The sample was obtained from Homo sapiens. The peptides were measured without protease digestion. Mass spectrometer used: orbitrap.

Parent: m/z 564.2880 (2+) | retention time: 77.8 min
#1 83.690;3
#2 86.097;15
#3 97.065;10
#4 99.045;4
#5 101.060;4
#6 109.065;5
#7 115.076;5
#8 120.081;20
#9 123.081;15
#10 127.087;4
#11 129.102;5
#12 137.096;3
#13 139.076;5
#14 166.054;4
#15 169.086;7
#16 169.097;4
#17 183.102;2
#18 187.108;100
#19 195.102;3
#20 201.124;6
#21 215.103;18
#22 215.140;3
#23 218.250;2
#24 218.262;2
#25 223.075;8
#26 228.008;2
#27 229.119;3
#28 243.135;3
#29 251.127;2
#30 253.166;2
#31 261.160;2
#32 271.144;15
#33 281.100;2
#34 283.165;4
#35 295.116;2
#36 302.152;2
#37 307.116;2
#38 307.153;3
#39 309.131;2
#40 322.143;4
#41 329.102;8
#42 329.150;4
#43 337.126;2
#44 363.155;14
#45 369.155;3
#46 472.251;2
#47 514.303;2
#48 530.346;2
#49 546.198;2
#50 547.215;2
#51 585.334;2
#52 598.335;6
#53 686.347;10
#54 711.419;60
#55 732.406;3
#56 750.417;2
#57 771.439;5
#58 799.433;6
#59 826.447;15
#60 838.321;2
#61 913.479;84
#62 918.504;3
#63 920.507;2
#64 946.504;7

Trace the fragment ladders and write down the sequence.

Charge 2+ and m/z 564.2880 put the neutral mass of the precursor at 1126.561 Da.

From the C-terminus, the y series, with water plus one proton (19.018) as its origin:
y2 329.150: +310.132 = a gap that may be F + Y (this step gives no order)
y4 598.335: +269.185 = a gap that may be L/I + R (this step gives no order)
y5 711.419: +113.084 = L/I
y6 826.447: +115.028 = D
y7 913.479: +87.032 = S
From the last y ion to the whole peptide (MH+): 214.09 = a gap that may be D + V (this step gives no order)

b series read N-terminus first; origin at a proton (1.007):
b2 215.103: +214.096 = a gap that may be D + V (this step gives no order)
b? 686.347: +471.244 = residues not identified by this step
b? 799.433: +113.086 = L/I
b? 946.504: +147.071 = F
MH+ - H2O - last b ion: 163.05 = Y

Given the precursor mass, the b ion at 686.347 and the y ion at 598.335 break bonds that are 156.11 apart: R

These steps get as far as {214.096}SDLRLFY, leaving the gaps open. L = Leu or Ile.

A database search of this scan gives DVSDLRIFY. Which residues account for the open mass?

DV accounts for the 214.096 gap (calc. 214.095).
The whole peptide comes to 1126.566 Da, against 1126.561 measured.

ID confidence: very strong
Assignments: 86.097 [immonium L/I] | 120.081 [immonium F] | 187.108 [a2] | 201.124 [int(DL-CO)] | 215.103 [b2] | 229.119 [int(DL)] | 261.160 [int(IF)] | 329.150 [y2] | 472.251 [int(SDLR)] | 530.346 [int(LRIF)] | 598.335 [y4] | 686.347 [b6] | 711.419 [y5] | 771.439 [a7] | 799.433 [b7] | 826.447 [y6] | 913.479 [y7] | 918.504 [a8] | 946.504 [b8]